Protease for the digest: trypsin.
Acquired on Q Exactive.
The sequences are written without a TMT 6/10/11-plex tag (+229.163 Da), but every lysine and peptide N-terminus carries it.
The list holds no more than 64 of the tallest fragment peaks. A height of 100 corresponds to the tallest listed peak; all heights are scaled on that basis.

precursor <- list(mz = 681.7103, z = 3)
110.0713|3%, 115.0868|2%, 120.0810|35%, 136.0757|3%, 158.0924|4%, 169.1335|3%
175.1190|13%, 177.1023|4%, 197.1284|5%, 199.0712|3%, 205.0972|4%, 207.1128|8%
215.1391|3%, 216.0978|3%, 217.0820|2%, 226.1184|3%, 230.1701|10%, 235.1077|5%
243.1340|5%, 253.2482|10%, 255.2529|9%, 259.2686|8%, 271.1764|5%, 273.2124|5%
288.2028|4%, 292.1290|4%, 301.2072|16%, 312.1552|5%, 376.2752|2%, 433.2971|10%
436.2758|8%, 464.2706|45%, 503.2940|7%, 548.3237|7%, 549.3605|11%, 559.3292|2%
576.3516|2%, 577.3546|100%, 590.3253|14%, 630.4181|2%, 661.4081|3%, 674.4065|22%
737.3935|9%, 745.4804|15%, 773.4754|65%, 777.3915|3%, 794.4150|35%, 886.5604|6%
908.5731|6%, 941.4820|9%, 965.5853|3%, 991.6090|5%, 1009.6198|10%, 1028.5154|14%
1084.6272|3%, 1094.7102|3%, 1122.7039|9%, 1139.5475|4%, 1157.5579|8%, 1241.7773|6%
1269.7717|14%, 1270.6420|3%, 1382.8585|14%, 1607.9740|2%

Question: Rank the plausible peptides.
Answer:
- AYLPVIESFGFSSQLR, 0.99

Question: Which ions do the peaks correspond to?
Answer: b(3)+ 577.3546, b(5)+ 773.4754, b(2)+ 464.2706, imm F 120.0810, y(7)+ 794.4150, b(4)+ 674.4065, b(1)+ 301.2072, a(5)+ 745.4804, y(9)+ 1028.5154, y(5)+ 590.3253, y(1)+ 175.1190, a(3)+ 549.3605, intact tag 230.1701, y(8)+ 941.4820, y(6)+ 737.3935, a(2)+ 436.2758, int. SF-CO 207.1128, y(10)+ 1157.5579, y(4)+ 503.2940, b(6)+ 886.5604, int. SF 235.1077, int. IE 243.1340, a(1)+ 273.2124, y(2)-NH3+ 271.1764, int. PV 197.1284, int. SFG 292.1290, y(1)-NH3+ 158.0924, int. FG 205.0972, int. FG-CO 177.1023, y(10)-H2O+ 1139.5475, y(2)+ 288.2028, int. IE-CO 215.1391, int. PV-CO 169.1335, int. ES-H2O 199.0712, b(8)-H2O+ 1084.6272, int. SQ 216.0978, imm Y 136.0757, y(7)-NH3+ 777.3915, y(11)+ 1270.6420, int. ES 217.0820

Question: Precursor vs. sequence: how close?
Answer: From the calculated m/z, 681.7086, an error of +2.5 ppm follows.

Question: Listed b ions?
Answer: b1, b2, b3, b4, b5 and b6.

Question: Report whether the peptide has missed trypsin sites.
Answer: None were missed.

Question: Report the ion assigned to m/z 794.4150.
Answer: m/z 794.4150 is y(7)+: the last 7 residues (GFSSQLR), charge 1+.